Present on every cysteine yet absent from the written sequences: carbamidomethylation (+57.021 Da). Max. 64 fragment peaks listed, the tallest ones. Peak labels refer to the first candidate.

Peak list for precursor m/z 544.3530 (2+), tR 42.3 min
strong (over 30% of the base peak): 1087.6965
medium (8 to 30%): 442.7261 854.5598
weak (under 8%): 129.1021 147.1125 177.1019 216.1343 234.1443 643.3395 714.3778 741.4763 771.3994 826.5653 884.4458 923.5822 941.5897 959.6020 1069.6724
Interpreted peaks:
| m/z | ion |
|---|---|
| 147.1125 | y(1) +K |
| 234.1443 | y(2) +S |
| 959.6020 | y(8) |
| 741.4763 | b(6) |
| 854.5598 | b(7) +I |
| 941.5897 | b(8) +S |
| 129.1021 | y(1)-H2O |
| 216.1343 | y(2)-H2O |
| 923.5822 | b(8)-H2O |
| 826.5653 | a(7) |
| 1087.6965 | prec |
Shortlist:
#1 KVRFPLISK: high
Mods: none | Theoretical neutral mass: 1086.6913 Da | Explained intensity: 84% | Bonds covered: 4 of 8 | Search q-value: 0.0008 | Protein match: Kelch-like protein 7 (KLHL7, Q8IXQ5)

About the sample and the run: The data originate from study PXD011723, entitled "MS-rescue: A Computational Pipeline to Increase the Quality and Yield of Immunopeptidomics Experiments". The sample was taken from Homo sapiens. Sample conditions: strain: Jurkat; material: cells; health: T-cell acute lymphoblastic leukemia; treatment: lysis with sodium deoxycholate; dose: 0.25% (w/v); extract: HLA class I immunoprecipitation (W6/32); fraction: pooled even fractions. The experiment did not involve protease digestion of the sample. Instrument used: Orbitrap Fusion Lumos.